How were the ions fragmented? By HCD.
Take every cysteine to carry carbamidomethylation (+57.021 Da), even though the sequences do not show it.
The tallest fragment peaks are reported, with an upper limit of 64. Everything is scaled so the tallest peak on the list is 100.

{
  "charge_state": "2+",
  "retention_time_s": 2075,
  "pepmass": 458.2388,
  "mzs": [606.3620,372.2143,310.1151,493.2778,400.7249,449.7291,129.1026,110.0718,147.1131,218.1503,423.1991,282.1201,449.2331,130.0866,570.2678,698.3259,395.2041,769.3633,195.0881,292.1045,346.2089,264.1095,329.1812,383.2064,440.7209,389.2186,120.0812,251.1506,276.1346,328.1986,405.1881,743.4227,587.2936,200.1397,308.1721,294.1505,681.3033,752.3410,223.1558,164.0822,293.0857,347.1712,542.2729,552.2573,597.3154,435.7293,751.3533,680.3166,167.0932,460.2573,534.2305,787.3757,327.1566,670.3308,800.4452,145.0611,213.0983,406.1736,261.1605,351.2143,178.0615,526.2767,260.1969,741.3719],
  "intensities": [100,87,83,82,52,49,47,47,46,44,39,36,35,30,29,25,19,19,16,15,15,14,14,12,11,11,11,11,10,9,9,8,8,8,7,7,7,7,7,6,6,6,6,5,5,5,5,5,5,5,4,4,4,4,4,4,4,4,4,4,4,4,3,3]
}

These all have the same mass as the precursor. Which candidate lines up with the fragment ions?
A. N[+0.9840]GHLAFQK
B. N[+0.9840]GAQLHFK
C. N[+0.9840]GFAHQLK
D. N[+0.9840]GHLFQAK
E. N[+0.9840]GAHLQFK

Option D: N[+0.9840]GHLFQAK. Matched b and y ions stand at 10 for A, 6 for B, 7 for C, 14 for D and 6 for E.

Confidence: 99%
Marked peaks: 147.1131 -> y1, 218.1503 -> y2, 346.2089 -> y3, 493.2778 -> y4, 606.3620 -> y5, 743.4227 -> y6, 372.2143 -> y6(2+), 800.4452 -> y7, 400.7249 -> y7(2+), 310.1151 -> b3, 423.1991 -> b4, 570.2678 -> b5, 698.3259 -> b6, 769.3633 -> b7, 129.1026 -> y1-18, 130.0866 -> y1-17, 200.1397 -> y2-18, 328.1986 -> y3-18, 329.1812 -> y3-17, 292.1045 -> b3-18, 293.0857 -> b3-17, 405.1881 -> b4-18, 406.1736 -> b4-17, 552.2573 -> b5-18, 680.3166 -> b6-18, 681.3033 -> b6-17, 751.3533 -> b7-18, 752.3410 -> b7-17, 145.0611 -> a2, 282.1201 -> a3, 395.2041 -> a4, 542.2729 -> a5, 670.3308 -> a6, 741.3719 -> a7, 449.2331 -> prec-18(2+), 449.7291 -> prec-17(2+), 167.0932 -> GH-28 internal, 195.0881 -> GH internal, 223.1558 -> HL-28 internal, 251.1506 -> HL internal, 261.1605 -> LF internal, 276.1346 -> FQ internal, 308.1721 -> GHL internal, 347.1712 -> FQA internal, 389.2186 -> LFQ internal, 460.2573 -> LFQA internal, 526.2767 -> HLFQ internal, 110.0718 -> imm H, 120.0812 -> imm F